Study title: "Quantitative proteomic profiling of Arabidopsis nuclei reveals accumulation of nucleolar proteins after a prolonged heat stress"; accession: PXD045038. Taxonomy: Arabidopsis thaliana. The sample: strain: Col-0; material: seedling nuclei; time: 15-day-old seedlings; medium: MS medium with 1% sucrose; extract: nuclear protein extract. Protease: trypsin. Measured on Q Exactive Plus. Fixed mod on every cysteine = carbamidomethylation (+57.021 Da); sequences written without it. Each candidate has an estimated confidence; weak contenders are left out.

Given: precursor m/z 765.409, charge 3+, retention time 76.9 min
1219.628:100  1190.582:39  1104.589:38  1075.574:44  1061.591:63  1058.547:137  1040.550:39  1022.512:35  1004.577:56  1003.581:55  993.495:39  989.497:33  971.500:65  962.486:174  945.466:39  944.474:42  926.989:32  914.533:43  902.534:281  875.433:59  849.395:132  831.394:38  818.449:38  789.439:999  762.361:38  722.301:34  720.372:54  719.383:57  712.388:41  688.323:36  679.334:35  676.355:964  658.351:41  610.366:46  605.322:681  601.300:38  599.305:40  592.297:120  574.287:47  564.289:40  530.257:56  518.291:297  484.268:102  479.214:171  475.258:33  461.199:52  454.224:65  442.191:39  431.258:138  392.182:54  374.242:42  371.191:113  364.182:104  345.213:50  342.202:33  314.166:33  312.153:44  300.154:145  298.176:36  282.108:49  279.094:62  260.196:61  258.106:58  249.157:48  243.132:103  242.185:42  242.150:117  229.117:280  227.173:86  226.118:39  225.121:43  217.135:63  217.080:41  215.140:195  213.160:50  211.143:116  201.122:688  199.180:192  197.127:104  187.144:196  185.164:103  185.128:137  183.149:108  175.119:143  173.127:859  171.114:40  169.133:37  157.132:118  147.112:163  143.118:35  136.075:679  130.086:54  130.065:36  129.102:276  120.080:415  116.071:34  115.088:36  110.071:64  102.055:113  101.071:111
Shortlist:
1. SLYDLQELLDTTIIASSGNLK | 0.99
Molecular formula: C101H168N24O36; Monoisotopic mass: 2293.2053 Da; Explained intensity: 72%; Backbone bonds with an ion: 18 of 20; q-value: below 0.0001; Measured neutral mass: 2293.205 Da; Order not fixed by the main ion series: S1-L2, Q6-E7
Ions assigned: 789.439 = y8 | 676.355 = y7 | 173.127 = a2 | 201.122 = b2 | 605.322 = y6 | 136.075 = imm. Y | 518.291 = y5 | 902.534 = y9 | 229.117 = int. DL | 129.102 = y1-H2O | 199.180 = int. LL-CO | 962.486 = b8 | 479.214 = b4 | 147.112 = y1 | 431.258 = y4 | 185.128 = int. IA | 1058.547 = b9-NH3 | 849.395 = b7 | 592.297 = b5 | 157.132 = int. IA-CO | 242.150 = int. LQ | 371.191 = int. LQE | 102.055 = imm. E | 101.071 = imm. Q | 364.182 = b3 | 243.132 = int. EL | 227.173 = int. LL | 279.094 = int. YD | 260.196 = y2 | 258.106 = int. QE | 1004.577 = y10 M+1 | 1003.581 = y10 | 130.086 = y1-NH3 | 392.182 = int. LYD | 461.199 = b4-H2O | 574.287 = b5-H2O | 1075.574 = b9 | 225.121 = int. EL-H2O | 242.185 = y2-H2O | 374.242 = y3 | 944.474 = b8-H2O | 658.351 = y7-H2O | 217.080 = int. DT | 945.466 = b8-NH3 | 1190.582 = b10 | 831.394 = b7-H2O | 342.202 = int. LLD